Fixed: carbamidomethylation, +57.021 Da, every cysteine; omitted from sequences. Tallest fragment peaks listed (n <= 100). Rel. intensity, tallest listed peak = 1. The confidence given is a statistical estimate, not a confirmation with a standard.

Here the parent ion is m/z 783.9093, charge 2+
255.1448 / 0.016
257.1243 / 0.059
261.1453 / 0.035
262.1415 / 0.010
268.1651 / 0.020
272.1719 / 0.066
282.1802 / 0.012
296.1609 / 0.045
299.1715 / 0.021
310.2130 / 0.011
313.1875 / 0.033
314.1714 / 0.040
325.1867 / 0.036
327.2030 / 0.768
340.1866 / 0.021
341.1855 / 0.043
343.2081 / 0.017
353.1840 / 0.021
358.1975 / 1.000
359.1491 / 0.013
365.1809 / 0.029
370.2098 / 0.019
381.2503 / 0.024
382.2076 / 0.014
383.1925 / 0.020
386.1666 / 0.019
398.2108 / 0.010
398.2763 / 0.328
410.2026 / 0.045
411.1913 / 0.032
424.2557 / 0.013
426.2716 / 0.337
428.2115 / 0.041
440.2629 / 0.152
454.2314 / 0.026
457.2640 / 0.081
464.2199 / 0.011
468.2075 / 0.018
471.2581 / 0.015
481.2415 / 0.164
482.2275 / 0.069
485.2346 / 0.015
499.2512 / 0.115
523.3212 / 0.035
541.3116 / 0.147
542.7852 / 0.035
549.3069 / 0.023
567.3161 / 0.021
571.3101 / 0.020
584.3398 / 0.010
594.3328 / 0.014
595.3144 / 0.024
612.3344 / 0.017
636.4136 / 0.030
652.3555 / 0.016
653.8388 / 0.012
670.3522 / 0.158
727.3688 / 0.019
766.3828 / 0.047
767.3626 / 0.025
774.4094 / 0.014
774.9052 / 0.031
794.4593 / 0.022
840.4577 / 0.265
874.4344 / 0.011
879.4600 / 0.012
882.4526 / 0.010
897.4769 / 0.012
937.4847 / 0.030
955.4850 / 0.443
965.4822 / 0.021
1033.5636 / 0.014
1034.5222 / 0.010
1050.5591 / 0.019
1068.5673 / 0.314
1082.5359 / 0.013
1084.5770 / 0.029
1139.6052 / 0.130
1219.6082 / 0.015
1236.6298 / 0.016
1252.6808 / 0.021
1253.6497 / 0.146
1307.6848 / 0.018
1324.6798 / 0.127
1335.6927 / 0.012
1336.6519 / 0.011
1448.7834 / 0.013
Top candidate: EIANALDGLETPAPR (confidence 99%)
Modifications: none
Theoretical neutral mass: 1565.8049 Da
Mass error: -0.6 ppm
Bonds covered: 11 of 14
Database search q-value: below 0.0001
Organism: Myxococcus xanthus
Observed mass: 1565.804 Da
Ions assigned:
y9 955.4850
y10 1068.5673
y8 840.4577
b5-H2O 481.2415
y6 670.3522
y4 440.2629
y5 541.3116
y12 1253.6497
y11 1139.6052
y13 1324.6798
b5 499.2512
b5-NH3 482.2275
y2 272.1719
ANA internal 257.1243
b3-H2O 296.1609
b4-H2O 410.2026
b4 428.2115
b3 314.1714
b4-NH3 411.1913
precursor-H2O++ 774.9052
b8-NH3 767.3626
b6-NH3 595.3144
IAN internal 299.1715
b7 727.3688
IANA internal 370.2098
y10-H2O 1050.5591
b6 612.3344
y3 343.2081
y2-NH3 255.1448
y12-NH3 1236.6298
a5 471.2581
y13-H2O++ 653.8388
b9 897.4769
b9-H2O 879.4600
a6 584.3398

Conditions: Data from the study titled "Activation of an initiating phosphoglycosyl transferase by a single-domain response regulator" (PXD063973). Material from Myxococcus xanthus DK 1622 was analysed. Sample details: strain: DK1622 background; material: cells. For digestion, trypsin was used. How were the spectra acquired? On Orbitrap Exploris 480, using HCD.